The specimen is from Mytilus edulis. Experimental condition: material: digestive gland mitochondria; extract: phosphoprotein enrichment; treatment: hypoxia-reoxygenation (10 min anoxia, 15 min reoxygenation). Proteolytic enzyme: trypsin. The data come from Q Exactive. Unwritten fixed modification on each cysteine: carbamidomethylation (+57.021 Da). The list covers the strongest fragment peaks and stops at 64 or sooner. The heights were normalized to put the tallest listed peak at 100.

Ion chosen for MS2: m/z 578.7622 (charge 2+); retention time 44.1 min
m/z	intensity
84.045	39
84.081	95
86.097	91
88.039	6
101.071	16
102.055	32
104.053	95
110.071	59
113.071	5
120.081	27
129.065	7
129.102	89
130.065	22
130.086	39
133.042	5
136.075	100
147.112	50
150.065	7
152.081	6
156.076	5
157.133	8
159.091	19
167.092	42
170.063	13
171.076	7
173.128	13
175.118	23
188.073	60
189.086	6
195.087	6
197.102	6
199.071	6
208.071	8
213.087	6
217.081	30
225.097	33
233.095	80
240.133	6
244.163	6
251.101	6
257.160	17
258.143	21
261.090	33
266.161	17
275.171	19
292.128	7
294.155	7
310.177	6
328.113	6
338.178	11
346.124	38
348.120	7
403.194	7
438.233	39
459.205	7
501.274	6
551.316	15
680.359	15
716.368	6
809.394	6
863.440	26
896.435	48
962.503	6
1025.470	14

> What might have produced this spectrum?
{"MESEELYQK": 0.99}

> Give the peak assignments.
m/z 147.112: y(1)
m/z 275.171: y(2)
m/z 438.233: y(3)
m/z 551.316: y(4)
m/z 680.359: y(5)
m/z 809.394: y(6)
m/z 896.435: y(7)
m/z 1025.470: y(8)
m/z 261.090: b(2)
m/z 348.120: b(3)
m/z 129.102: y(1)-18
m/z 130.086: y(1)-17
m/z 257.160: y(2)-18
m/z 258.143: y(2)-17
m/z 233.095: a(2)
m/z 189.086: internal ES-28
m/z 199.071: internal ES-18
m/z 217.081: internal ES
m/z 292.128: internal YQ
m/z 328.113: internal ESE-18
m/z 346.124: internal ESE
m/z 459.205: internal SEEL
m/z 84.045: Imm-E-18
m/z 84.081: Imm-K-17
m/z 86.097: Imm-L/I
m/z 101.071: Imm-Q
m/z 102.055: Imm-E
m/z 104.053: Imm-M
m/z 136.075: Imm-Y

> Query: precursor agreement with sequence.
m/z (calc) = 578.7632; error = -1.7 ppm.

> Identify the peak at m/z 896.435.
The m/z 896.435 peak is y(7), meaning the last 7 residues (SEELYQK), charge 1+.

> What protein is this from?
Large ribosomal subunit protein mL40 (MEDL_14018, A0A8S3QUU8), residues 151 to 159.

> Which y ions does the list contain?
y1, y2, y3, y4, y5, y6, y7 and y8.